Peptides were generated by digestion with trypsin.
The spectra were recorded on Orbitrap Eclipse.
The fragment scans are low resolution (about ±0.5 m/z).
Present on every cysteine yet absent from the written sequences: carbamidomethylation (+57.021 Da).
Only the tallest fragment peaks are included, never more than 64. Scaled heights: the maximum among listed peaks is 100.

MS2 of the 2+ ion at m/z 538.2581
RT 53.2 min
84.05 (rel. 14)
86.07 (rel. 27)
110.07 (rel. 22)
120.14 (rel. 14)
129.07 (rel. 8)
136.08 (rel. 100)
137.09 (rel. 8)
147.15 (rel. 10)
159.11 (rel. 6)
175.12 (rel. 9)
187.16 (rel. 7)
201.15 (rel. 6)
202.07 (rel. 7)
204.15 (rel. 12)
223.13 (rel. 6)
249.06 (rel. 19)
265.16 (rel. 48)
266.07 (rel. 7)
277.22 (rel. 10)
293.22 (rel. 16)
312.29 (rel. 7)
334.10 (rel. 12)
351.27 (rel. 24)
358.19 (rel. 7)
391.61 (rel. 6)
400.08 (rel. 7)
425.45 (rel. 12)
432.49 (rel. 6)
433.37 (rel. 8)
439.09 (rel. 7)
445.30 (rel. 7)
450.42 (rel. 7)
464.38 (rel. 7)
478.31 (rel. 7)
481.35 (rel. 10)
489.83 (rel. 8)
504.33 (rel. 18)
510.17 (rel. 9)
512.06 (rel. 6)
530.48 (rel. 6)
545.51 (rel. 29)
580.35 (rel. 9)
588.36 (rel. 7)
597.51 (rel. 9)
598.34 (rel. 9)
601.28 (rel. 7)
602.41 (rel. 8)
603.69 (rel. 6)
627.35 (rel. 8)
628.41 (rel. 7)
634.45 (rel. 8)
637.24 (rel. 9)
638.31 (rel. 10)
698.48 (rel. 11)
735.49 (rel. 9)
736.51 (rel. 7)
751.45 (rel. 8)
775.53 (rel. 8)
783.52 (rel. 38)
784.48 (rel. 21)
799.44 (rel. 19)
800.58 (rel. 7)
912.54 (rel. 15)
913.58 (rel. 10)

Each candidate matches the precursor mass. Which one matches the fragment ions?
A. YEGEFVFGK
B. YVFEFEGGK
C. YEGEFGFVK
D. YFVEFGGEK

Which one? A, YEGEFVFGK.

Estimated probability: 99%
Marked peaks: {"265.16": "a2", "783.52": "y7", "351.27": "y3", "784.48": "y7 M+1", "293.22": "b2", "912.54": "y8", "120.14": "imm(F)", "204.15": "y2", "913.58": "y8 M+1", "147.15": "y1", "597.51": "y5", "580.35": "y5-NH3", "129.07": "y1-H2O", "187.16": "y2-NH3", "450.42": "y4"}